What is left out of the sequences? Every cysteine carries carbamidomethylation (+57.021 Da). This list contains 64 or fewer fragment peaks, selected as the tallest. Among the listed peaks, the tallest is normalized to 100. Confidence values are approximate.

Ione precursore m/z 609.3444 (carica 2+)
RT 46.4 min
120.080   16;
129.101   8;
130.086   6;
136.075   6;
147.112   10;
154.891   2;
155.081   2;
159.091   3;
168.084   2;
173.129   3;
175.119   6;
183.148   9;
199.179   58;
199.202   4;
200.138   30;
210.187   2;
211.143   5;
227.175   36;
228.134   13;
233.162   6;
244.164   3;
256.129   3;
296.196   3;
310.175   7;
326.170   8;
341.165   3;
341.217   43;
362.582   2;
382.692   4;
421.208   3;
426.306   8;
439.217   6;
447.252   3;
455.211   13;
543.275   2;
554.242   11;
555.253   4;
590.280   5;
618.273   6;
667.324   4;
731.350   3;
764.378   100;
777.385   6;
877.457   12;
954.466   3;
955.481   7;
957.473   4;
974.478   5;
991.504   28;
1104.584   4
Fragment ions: 129.101: y1-H2O; 130.086: y1-NH3; 136.075: Imm-Y; 147.112: y1; 183.148: internal-IP-CO; 199.179: a2; 200.138: internal-LN-CO; 211.143: internal-IP; 227.175: b2; 228.134: internal-LN; 310.175: y2; 326.170: internal-PID; 341.217: b3; 382.692: y6++; 421.208: y3-H2O; 439.217: y3; 455.211: internal-PIDE; 554.242: y4; 618.273: internal-PIDEY; 667.324: y5; 764.378: y6; 877.457: y7; 974.478: y8-NH3; 991.504: y8; 1104.584: y9
Sequence: LLNIPIDEYK
Probability correct: 99%
PTMs: none | Calculated mass: 1216.6703 Da | Mass error: +3.2 ppm | Matched intensity: 80% | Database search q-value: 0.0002 | Precursor neutral mass: 1216.674 Da | Order not shown by the fragments: none

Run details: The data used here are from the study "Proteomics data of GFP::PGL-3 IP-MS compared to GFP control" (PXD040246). The sample material stems from Caenorhabditis elegans. Experimental condition: material: embryos; treatment: heat stress (26 °C); extract: GFP-Trap immunoprecipitation. Protease: trypsin. Instrument: Orbitrap Exploris 480; fragmentation: HCD.